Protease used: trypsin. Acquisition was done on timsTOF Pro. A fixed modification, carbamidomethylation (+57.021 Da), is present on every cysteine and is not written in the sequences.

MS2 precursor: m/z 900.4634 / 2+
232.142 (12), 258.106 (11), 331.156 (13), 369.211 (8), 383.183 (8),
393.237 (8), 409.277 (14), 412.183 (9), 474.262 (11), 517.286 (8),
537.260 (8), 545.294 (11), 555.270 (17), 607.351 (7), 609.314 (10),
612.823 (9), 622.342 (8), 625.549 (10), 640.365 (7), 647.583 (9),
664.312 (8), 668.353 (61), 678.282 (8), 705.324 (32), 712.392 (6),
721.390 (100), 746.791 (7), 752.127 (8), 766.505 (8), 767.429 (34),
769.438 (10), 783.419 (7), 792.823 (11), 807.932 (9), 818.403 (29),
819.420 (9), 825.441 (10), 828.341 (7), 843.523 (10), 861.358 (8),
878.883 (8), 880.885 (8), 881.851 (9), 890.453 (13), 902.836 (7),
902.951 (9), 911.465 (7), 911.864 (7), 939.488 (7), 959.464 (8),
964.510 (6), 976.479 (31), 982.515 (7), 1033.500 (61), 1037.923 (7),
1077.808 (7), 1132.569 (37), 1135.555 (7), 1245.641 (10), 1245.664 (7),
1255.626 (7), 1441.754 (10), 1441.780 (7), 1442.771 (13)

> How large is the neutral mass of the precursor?
1798.912 Da, which is the difference m/z − 1.00728 multiplied by 2.

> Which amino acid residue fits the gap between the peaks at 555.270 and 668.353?
The residue mass of leucine or isoleucine (L/I) is 113.084, which matches the gap of 113.083.

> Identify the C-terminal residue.
Residue: arginine (R).

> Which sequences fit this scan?
GEATPVIVGSALCALEGR (prob. 99%)

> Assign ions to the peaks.
- y2, 232.14
- b3, 258.11
- ATPV internal, 369.21
- PVIV internal, 409.28
- y4, 474.26
- b6-18, 537.26
- y5, 545.29
- b6, 555.27
- a7, 640.37
- b7, 668.35
- y6, 705.32
- y14-18(2+), 712.39
- y14(2+), 721.39
- b8, 767.43
- y7, 818.40
- b10, 911.47
- y9-17, 959.46
- b11-18, 964.51
- y9, 976.48
- b11, 982.52
- y10, 1033.50
- y11, 1132.57
- y12, 1245.66
- b13, 1255.63
- y14, 1441.78

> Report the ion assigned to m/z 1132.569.
The peak at m/z 1132.569 comes from y11, that is, the last 11 residues (VGSALCALEGR), charge 1+.

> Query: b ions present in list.
b3, b6, b7, b8, b10, b11 and b13.

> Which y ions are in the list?
y2, y4, y5, y6, y7, y9, y10, y11, y12 and y14.

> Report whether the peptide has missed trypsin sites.
None present.